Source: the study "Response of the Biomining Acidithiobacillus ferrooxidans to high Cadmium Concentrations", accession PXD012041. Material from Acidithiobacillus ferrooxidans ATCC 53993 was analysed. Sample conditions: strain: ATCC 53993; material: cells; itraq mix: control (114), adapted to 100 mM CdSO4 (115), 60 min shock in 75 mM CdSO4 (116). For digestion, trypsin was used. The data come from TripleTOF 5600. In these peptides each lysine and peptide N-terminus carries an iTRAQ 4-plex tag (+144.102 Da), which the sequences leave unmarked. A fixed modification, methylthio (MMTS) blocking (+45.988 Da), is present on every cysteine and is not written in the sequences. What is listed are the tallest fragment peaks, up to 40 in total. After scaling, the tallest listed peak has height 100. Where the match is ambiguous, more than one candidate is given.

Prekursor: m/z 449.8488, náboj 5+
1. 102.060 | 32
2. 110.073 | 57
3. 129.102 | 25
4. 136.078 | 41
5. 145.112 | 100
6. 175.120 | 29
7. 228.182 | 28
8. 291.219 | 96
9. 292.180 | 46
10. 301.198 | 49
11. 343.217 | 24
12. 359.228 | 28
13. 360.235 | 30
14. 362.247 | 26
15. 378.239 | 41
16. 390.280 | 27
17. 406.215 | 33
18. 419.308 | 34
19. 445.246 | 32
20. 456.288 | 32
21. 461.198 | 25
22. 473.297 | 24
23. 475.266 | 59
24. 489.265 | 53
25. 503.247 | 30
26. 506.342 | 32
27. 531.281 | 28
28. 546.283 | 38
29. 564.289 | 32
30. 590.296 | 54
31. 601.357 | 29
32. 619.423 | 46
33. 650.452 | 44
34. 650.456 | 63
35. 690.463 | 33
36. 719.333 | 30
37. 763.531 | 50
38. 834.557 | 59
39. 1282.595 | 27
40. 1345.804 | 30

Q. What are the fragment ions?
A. {"y1 +K": 291.219, "y3 +SK": 650.452, "y4 +L": 763.531, "y5 +A": 834.557, "b1 +F": 292.180, "b2 +N": 406.215, "b4 +TG": 564.289, "b9": 1282.595, "y6-18^2+": 473.297, "b3-18": 489.265, "b4-18": 546.283, "int. SKD": 475.266, "int. SKDD": 590.296}

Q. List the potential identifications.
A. FNTGESKDDEALSKK
Reliability: 99%

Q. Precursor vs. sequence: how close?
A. The error is -0.4 ppm, given a calculated m/z of 449.8490.

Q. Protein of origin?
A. Phosphoglycerate kinase (pgk, B5ERJ0), residues 120 to 134.

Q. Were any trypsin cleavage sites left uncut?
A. 2 skipped, after K7 and K14.